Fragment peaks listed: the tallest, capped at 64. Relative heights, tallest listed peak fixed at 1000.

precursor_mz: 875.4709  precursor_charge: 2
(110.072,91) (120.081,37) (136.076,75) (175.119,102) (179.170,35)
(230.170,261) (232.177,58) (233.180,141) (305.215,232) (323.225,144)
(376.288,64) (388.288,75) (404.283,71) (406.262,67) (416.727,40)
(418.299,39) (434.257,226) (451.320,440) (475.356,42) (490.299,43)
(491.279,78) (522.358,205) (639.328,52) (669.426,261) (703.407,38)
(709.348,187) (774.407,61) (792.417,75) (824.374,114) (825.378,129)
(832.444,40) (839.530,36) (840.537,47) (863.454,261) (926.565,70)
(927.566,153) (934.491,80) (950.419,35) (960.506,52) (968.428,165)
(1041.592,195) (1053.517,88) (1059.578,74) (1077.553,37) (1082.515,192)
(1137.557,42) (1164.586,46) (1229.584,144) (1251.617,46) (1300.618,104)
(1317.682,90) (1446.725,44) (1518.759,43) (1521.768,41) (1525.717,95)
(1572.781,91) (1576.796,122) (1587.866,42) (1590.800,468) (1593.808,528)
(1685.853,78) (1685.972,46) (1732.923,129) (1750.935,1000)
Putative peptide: (tmtpro)-EGW(diox)DSGIFAK(tmtpro)
Estimated confidence: 90%
Mods: a TMTpro tag on the N-terminus, dioxidation on W3 and a TMTpro tag on K10 | Formula: C67[13C]14H122N14[15N]4O24 | Monoisotopic mass: 1748.9230 Da | Share of listed intensity explained: 29% | Backbone bonds with an ion: 9 of 9 | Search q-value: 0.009 | Protein match: acetyl-CoA C-acetyltransferase (ACAT1, A0A9F2R6Q9) | Location: 212-221 | Organism: Python bivittatus
Identified fragments: 451.320 (y1 +K(tmtpro)) | 522.358 (y2 +A) | 669.426 (y3 +F) | 839.530 (y5 +GI) | 926.565 (y6 +S) | 1041.592 (y7 +D) | 434.257 (b1 +(tmtpro)-E) | 491.279 (b2 +G) | 709.348 (b3 +W(diox)) | 824.374 (b4 +D) | 968.428 (b6 +SG) | 950.419 (b6-H2O) | 406.262 (a1) | 120.081 (immonium F) | 305.215 (whole tag)

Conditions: Sample organism: Python bivittatus. Conditions of this sample: material: heart ventricle tissue; mixed: pooled feeding timepoints (TMT multiplex). Proteolysis was carried out with trypsin. The peptides were measured on Q Exactive HF-X. The peak lists were processed by MaxQuant, which moves fragments of known charge to their 1+ m/z.